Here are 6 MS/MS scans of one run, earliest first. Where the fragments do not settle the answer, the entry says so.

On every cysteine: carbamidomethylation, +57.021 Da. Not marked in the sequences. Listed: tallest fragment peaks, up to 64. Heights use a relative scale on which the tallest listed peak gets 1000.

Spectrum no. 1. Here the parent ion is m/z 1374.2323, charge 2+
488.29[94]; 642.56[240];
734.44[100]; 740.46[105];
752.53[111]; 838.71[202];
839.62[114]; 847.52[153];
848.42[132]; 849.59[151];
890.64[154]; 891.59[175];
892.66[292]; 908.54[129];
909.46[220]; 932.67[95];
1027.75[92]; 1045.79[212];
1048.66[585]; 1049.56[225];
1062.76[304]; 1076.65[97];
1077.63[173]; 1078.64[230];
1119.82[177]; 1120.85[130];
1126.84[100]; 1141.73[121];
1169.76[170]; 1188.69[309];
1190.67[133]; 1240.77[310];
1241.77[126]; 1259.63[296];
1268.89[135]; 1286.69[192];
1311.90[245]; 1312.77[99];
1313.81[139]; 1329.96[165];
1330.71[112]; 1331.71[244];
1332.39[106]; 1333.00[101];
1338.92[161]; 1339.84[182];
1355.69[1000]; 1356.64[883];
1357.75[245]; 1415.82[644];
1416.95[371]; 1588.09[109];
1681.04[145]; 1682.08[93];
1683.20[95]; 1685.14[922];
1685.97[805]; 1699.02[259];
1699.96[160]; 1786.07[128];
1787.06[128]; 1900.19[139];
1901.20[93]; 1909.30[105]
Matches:
#1 TGYILDALNTPGDPQAAPLPVPIQER with an M+1 precursor, probability 0.90
Elemental formula: C123H196N32O39; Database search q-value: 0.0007; Protein match: Patatin-like phospholipase family protein (MXAN_1269, Q1DCU7); Precursor neutral mass: 2746.450 Da (M+1 peak)
Fragment ions:
488.29[94] <unknown>; 642.56[240] <y5>;
734.44[100] <b7>; 740.46[105] <unknown>;
752.53[111] <unknown>; 838.71[202] <y7>;
839.62[114] <y7 M+1>; 847.52[153] <b8>;
848.42[132] <unknown>; 849.59[151] <unknown>;
890.64[154] <unknown>; 891.59[175] <unknown>;
892.66[292] <unknown>; 908.54[129] <unknown>;
909.46[220] <unknown>; 932.67[95] <unknown>;
1027.75[92] <unknown>; 1045.79[212] <b10-NH3>;
1048.66[585] <y9>; 1049.56[225] <y9 M+1>;
1062.76[304] <b10>; 1076.65[97] <unknown>;
1077.63[173] <unknown>; 1078.64[230] <unknown>;
1119.82[177] <y10>; 1120.85[130] <y10 M+1>;
1126.84[100] <unknown>; 1141.73[121] <b11-H2O>;
1169.76[170] <unknown>; 1188.69[309] <a12>;
1190.67[133] <y11>; 1240.77[310] <unknown>;
1241.77[126] <unknown>; 1259.63[296] <unknown>;
1268.89[135] <unknown>; 1286.69[192] <unknown>;
1311.90[245] <unknown>; 1312.77[99] <unknown>;
1313.81[139] <b13-H2O>; 1329.96[165] <unknown>;
1330.71[112] <unknown>; 1331.71[244] <b13>;
1332.39[106] <unknown>; 1333.00[101] <unknown>;
1338.92[161] <unknown>; 1339.84[182] <unknown>;
1355.69[1000] <unknown>; 1356.64[883] <unknown>;
1357.75[245] <unknown>; 1415.82[644] <y13>;
1416.95[371] <y13 M+1>; 1588.09[109] <y15>;
1681.04[145] <b17-H2O>; 1682.08[93] <b17-H2O M+1>;
1683.20[95] <unknown>; 1685.14[922] <y16>;
1685.97[805] <y16 M+1>; 1699.02[259] <b17>;
1699.96[160] <b17 M+1>; 1786.07[128] <y17>;
1787.06[128] <y17 M+1>; 1900.19[139] <y18>;
1901.20[93] <y18 M+1>; 1909.30[105] <b19>

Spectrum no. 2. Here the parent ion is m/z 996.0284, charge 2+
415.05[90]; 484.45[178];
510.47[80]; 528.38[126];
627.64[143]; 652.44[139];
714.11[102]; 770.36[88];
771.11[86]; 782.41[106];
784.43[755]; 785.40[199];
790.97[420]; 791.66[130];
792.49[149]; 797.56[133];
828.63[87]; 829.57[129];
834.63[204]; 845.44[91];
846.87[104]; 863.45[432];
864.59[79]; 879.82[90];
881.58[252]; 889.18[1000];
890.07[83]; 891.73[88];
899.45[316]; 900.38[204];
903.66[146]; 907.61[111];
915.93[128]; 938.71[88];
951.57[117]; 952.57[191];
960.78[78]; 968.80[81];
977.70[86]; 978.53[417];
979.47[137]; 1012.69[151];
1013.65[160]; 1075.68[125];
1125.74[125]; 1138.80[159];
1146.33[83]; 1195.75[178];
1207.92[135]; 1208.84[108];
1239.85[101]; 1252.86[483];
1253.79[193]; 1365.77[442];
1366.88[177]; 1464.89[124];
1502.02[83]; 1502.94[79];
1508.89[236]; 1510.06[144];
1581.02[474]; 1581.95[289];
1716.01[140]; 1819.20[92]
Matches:
#1 TLPVPLMNILN[Deamidated]GGAHADTR, probability 0.90
Elemental formula: C86H143N25O27S; Error: +5.8 ppm; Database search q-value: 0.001; Protein match: Enolase (eno, Q1D401); Precursor neutral mass: 1990.042 Da
Fragment ions:
415.05[90] <unknown>; 484.45[178] <unknown>;
510.47[80] <unknown>; 528.38[126] <unknown>;
627.64[143] <unknown>; 652.44[139] <y6-H2O>;
714.11[102] <unknown>; 770.36[88] <unknown>;
771.11[86] <unknown>; 782.41[106] <unknown>;
784.43[755] <y8>; 785.40[199] <y8 M+1>;
790.97[420] <y15(2+)>; 791.66[130] <unknown>;
792.49[149] <unknown>; 797.56[133] <unknown>;
828.63[87] <unknown>; 829.57[129] <unknown>;
834.63[204] <unknown>; 845.44[91] <unknown>;
846.87[104] <unknown>; 863.45[432] <unknown>;
864.59[79] <unknown>; 879.82[90] <unknown>;
881.58[252] <y9-H2O>; 889.18[1000] <y17(2+)>;
890.07[83] <unknown>; 891.73[88] <unknown>;
899.45[316] <y9>; 900.38[204] <y9 M+1>;
903.66[146] <unknown>; 907.61[111] <unknown>;
915.93[128] <unknown>; 938.71[88] <unknown>;
951.57[117] <unknown>; 952.57[191] <unknown>;
960.78[78] <unknown>; 968.80[81] <unknown>;
977.70[86] <unknown>; 978.53[417] <unknown>;
979.47[137] <unknown>; 1012.69[151] <y10>;
1013.65[160] <unknown>; 1075.68[125] <b10-NH3>;
1125.74[125] <y11>; 1138.80[159] <unknown>;
1146.33[83] <unknown>; 1195.75[178] <unknown>;
1207.92[135] <b11>; 1208.84[108] <b11 M+1>;
1239.85[101] <y12>; 1252.86[483] <unknown>;
1253.79[193] <unknown>; 1365.77[442] <unknown>;
1366.88[177] <unknown>; 1464.89[124] <unknown>;
1502.02[83] <unknown>; 1502.94[79] <unknown>;
1508.89[236] <unknown>; 1510.06[144] <unknown>;
1581.02[474] <y15>; 1581.95[289] <y15 M+1>;
1716.01[140] <b17>; 1819.20[92] <unknown>

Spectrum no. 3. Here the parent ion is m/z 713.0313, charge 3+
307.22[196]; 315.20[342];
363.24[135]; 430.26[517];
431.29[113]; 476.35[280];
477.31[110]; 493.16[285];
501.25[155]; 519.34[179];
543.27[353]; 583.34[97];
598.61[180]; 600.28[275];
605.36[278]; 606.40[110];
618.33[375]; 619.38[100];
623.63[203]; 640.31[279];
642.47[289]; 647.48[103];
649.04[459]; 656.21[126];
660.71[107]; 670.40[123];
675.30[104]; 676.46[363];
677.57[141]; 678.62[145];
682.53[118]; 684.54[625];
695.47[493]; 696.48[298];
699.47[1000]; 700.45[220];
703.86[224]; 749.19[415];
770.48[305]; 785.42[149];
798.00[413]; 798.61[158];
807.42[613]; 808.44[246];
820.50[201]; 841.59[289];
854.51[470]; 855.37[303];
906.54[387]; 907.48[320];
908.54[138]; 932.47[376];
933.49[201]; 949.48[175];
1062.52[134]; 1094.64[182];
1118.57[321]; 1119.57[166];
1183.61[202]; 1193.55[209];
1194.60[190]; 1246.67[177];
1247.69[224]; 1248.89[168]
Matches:
#1 FNAATGTYEDLLAAGVIDPAK, probability 0.90
Elemental formula: C96H149N23O32; Error: -0.9 ppm; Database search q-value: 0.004; Protein match: Chaperonin GroEL 2 (groEL2, Q1D2S1); Precursor neutral mass: 2136.072 Da; Cleavage: one end was not made by the enzyme
Fragment ions:
307.22[196] <unknown>; 315.20[342] <y3>;
363.24[135] <unknown>; 430.26[517] <y4>;
431.29[113] <y4 M+1>; 476.35[280] <unknown>;
477.31[110] <unknown>; 493.16[285] <unknown>;
501.25[155] <unknown>; 519.34[179] <unknown>;
543.27[353] <y5>; 583.34[97] <unknown>;
598.61[180] <unknown>; 600.28[275] <unknown>;
605.36[278] <unknown>; 606.40[110] <unknown>;
618.33[375] <unknown>; 619.38[100] <unknown>;
623.63[203] <unknown>; 640.31[279] <unknown>;
642.47[289] <y6>; 647.48[103] <unknown>;
649.04[459] <b12(2+)>; 656.21[126] <unknown>;
660.71[107] <unknown>; 670.40[123] <unknown>;
675.30[104] <unknown>; 676.46[363] <unknown>;
677.57[141] <unknown>; 678.62[145] <unknown>;
682.53[118] <unknown>; 684.54[625] <b13(2+)>;
695.47[493] <unknown>; 696.48[298] <unknown>;
699.47[1000] <y7>; 700.45[220] <y7 M+1>;
703.86[224] <unknown>; 749.19[415] <unknown>;
770.48[305] <y8>; 785.42[149] <unknown>;
798.00[413] <b16(2+)>; 798.61[158] <unknown>;
807.42[613] <unknown>; 808.44[246] <unknown>;
820.50[201] <unknown>; 841.59[289] <y9>;
854.51[470] <b17(2+)>; 855.37[303] <unknown>;
906.54[387] <unknown>; 907.48[320] <unknown>;
908.54[138] <unknown>; 932.47[376] <unknown>;
933.49[201] <unknown>; 949.48[175] <unknown>;
1062.52[134] <unknown>; 1094.64[182] <unknown>;
1118.57[321] <unknown>; 1119.57[166] <unknown>;
1183.61[202] <b11>; 1193.55[209] <unknown>;
1194.60[190] <unknown>; 1246.67[177] <unknown>;
1247.69[224] <unknown>; 1248.89[168] <unknown>

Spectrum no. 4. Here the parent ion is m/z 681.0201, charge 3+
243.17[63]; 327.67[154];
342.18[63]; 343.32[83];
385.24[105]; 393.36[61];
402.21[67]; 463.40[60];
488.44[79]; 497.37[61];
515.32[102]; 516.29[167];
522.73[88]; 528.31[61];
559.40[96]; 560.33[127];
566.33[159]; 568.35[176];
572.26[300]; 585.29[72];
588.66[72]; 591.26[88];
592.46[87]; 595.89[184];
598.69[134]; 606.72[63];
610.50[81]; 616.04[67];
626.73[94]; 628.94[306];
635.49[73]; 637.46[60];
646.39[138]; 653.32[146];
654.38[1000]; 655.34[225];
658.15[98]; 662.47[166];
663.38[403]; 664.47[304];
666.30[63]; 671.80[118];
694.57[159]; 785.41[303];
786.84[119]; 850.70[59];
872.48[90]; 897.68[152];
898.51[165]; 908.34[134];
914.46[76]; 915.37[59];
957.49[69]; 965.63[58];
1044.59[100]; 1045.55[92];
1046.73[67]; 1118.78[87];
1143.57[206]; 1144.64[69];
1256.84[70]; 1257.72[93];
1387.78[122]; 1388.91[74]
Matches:
#1 ISAAPGDFADVVLMPGDPLR, probability 0.90
Elemental formula: C91H145N23O28S; Error: +1.7 ppm; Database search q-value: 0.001; Protein match: Purine nucleoside phosphorylase DeoD-type (deoD, Q1D9Z7); Precursor neutral mass: 2040.038 Da; Cleavage: one end was not made by the enzyme
Fragment ions:
243.17[63] <unknown>; 327.67[154] <y6(2+)>;
342.18[63] <unknown>; 343.32[83] <b4>;
385.24[105] <y3>; 393.36[61] <y7(2+)>;
402.21[67] <unknown>; 463.40[60] <unknown>;
488.44[79] <unknown>; 497.37[61] <b6>;
515.32[102] <unknown>; 516.29[167] <unknown>;
522.73[88] <b11(2+)>; 528.31[61] <unknown>;
559.40[96] <unknown>; 560.33[127] <unknown>;
566.33[159] <unknown>; 568.35[176] <unknown>;
572.26[300] <b12(2+)>; 585.29[72] <unknown>;
588.66[72] <unknown>; 591.26[88] <unknown>;
592.46[87] <unknown>; 595.89[184] <unknown>;
598.69[134] <unknown>; 606.72[63] <unknown>;
610.50[81] <unknown>; 616.04[67] <unknown>;
626.73[94] <unknown>; 628.94[306] <b13(2+)>;
635.49[73] <unknown>; 637.46[60] <unknown>;
646.39[138] <unknown>; 653.32[146] <unknown>;
654.38[1000] <y6>; 655.34[225] <y6 M+1>;
658.15[98] <unknown>; 662.47[166] <unknown>;
663.38[403] <unknown>; 664.47[304] <unknown>;
666.30[63] <unknown>; 671.80[118] <unknown>;
694.57[159] <b14(2+)>; 785.41[303] <y7>;
786.84[119] <unknown>; 850.70[59] <unknown>;
872.48[90] <unknown>; 897.68[152] <unknown>;
898.51[165] <y8>; 908.34[134] <unknown>;
914.46[76] <unknown>; 915.37[59] <unknown>;
957.49[69] <unknown>; 965.63[58] <unknown>;
1044.59[100] <b11>; 1045.55[92] <unknown>;
1046.73[67] <unknown>; 1118.78[87] <unknown>;
1143.57[206] <b12>; 1144.64[69] <b12 M+1>;
1256.84[70] <b13>; 1257.72[93] <unknown>;
1387.78[122] <b14>; 1388.91[74] <b14 M+1>

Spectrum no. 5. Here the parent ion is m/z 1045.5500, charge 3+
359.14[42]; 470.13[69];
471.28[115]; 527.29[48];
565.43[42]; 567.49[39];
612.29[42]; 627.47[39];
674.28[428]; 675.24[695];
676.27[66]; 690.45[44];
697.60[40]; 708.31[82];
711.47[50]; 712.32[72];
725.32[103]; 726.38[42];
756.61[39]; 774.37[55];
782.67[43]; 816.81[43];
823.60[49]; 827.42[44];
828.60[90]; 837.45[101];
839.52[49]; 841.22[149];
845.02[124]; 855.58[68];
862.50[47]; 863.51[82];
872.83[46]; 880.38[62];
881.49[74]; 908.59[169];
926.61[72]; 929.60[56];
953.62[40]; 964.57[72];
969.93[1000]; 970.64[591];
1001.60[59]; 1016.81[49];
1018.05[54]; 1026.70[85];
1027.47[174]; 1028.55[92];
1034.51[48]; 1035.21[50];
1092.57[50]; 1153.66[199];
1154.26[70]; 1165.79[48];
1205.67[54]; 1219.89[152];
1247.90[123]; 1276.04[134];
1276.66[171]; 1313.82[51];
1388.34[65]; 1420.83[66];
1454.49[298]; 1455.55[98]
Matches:
#1 ILPEEDMPYLEDGRPVDIVLNPLGVPSR with an M+1 precursor, probability 0.65
#2 ILPEEDMPYLEDGRPVDIVLN[Deamidated]PLGVPSR, probability 0.10
The 1 Da shift has two readings: isotope or deamidation.
Precursor neutral mass: 3133.628 Da (M+1 peak)
Fragment ions (first sequence):
359.14[42] <y3>; 470.13[69] <unknown>;
471.28[115] <unknown>; 527.29[48] <unknown>;
565.43[42] <unknown>; 567.49[39] <unknown>;
612.29[42] <unknown>; 627.47[39] <unknown>;
674.28[428] <unknown>; 675.24[695] <unknown>;
676.27[66] <unknown>; 690.45[44] <unknown>;
697.60[40] <unknown>; 708.31[82] <y7-NH3>;
711.47[50] <unknown>; 712.32[72] <unknown>;
725.32[103] <y7>; 726.38[42] <y7 M+1>;
756.61[39] <unknown>; 774.37[55] <unknown>;
782.67[43] <unknown>; 816.81[43] <unknown>;
823.60[49] <unknown>; 827.42[44] <unknown>;
828.60[90] <b7>; 837.45[101] <unknown>;
839.52[49] <y8>; 841.22[149] <unknown>;
845.02[124] <y16(2+)>; 855.58[68] <unknown>;
862.50[47] <unknown>; 863.51[82] <unknown>;
872.83[46] <unknown>; 880.38[62] <unknown>;
881.49[74] <unknown>; 908.59[169] <unknown>;
926.61[72] <unknown>; 929.60[56] <unknown>;
953.62[40] <unknown>; 964.57[72] <unknown>;
969.93[1000] <y26(3+)>; 970.64[591] <unknown>;
1001.60[59] <unknown>; 1016.81[49] <unknown>;
1018.05[54] <unknown>; 1026.70[85] <unknown>;
1027.47[174] <unknown>; 1028.55[92] <unknown>;
1034.51[48] <unknown>; 1035.21[50] <unknown>;
1092.57[50] <unknown>; 1153.66[199] <y21(2+)>;
1154.26[70] <unknown>; 1165.79[48] <unknown>;
1205.67[54] <unknown>; 1219.89[152] <unknown>;
1247.90[123] <unknown>; 1276.04[134] <unknown>;
1276.66[171] <y23(2+)>; 1313.82[51] <unknown>;
1388.34[65] <b25(2+)>; 1420.83[66] <unknown>;
1454.49[298] <y26(2+)>; 1455.55[98] <unknown>

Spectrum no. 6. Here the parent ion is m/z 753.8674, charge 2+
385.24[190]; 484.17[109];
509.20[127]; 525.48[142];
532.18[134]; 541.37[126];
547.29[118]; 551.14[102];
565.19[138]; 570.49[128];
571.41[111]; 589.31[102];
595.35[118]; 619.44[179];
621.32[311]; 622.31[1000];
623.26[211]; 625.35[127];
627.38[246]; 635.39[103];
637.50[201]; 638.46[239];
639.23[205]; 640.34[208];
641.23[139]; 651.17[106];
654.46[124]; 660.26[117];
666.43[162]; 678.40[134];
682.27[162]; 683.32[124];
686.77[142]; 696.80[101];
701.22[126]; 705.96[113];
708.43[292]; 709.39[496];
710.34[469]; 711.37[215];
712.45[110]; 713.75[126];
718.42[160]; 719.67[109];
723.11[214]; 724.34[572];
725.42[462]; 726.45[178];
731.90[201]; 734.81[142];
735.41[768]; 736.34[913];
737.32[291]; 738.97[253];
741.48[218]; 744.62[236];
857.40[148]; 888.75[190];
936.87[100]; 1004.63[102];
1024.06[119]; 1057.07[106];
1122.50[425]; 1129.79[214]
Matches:
#1 CDPFVFEAGVPVLG, probability 0.45
Precursor neutral mass: 1505.720 Da
Fragment ions:
385.24[190] <y4>; 484.17[109] <y5>;
509.20[127] <unknown>; 525.48[142] <unknown>;
532.18[134] <unknown>; 541.37[126] <y6>;
547.29[118] <unknown>; 551.14[102] <unknown>;
565.19[138] <unknown>; 570.49[128] <unknown>;
571.41[111] <unknown>; 589.31[102] <unknown>;
595.35[118] <unknown>; 619.44[179] <b5>;
621.32[311] <unknown>; 622.31[1000] <unknown>;
623.26[211] <unknown>; 625.35[127] <unknown>;
627.38[246] <unknown>; 635.39[103] <unknown>;
637.50[201] <unknown>; 638.46[239] <unknown>;
639.23[205] <unknown>; 640.34[208] <unknown>;
641.23[139] <unknown>; 651.17[106] <unknown>;
654.46[124] <unknown>; 660.26[117] <unknown>;
666.43[162] <unknown>; 678.40[134] <unknown>;
682.27[162] <unknown>; 683.32[124] <unknown>;
686.77[142] <unknown>; 696.80[101] <unknown>;
701.22[126] <unknown>; 705.96[113] <unknown>;
708.43[292] <unknown>; 709.39[496] <unknown>;
710.34[469] <unknown>; 711.37[215] <unknown>;
712.45[110] <unknown>; 713.75[126] <unknown>;
718.42[160] <unknown>; 719.67[109] <unknown>;
723.11[214] <unknown>; 724.34[572] <unknown>;
725.42[462] <unknown>; 726.45[178] <unknown>;
731.90[201] <unknown>; 734.81[142] <unknown>;
735.41[768] <unknown>; 736.34[913] <unknown>;
737.32[291] <unknown>; 738.97[253] <unknown>;
741.48[218] <y8>; 744.62[236] <unknown>;
857.40[148] <unknown>; 888.75[190] <unknown>;
936.87[100] <unknown>; 1004.63[102] <unknown>;
1024.06[119] <unknown>; 1057.07[106] <unknown>;
1122.50[425] <b10>; 1129.79[214] <unknown>

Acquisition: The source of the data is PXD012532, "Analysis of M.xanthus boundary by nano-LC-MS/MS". The biological source of the sample is Myxococcus xanthus DK 1622. Sample details: strain: DK1622; material: colony cells from interaction zone; medium: CTT agar (1.5%); pairing: wild type with wild type (non-boundary); genotype: wild type. Proteolytic enzyme: trypsin. Run on LTQ Orbitrap Velos, fragmented with CID. Expect fragment mass errors of up to 0.5 m/z.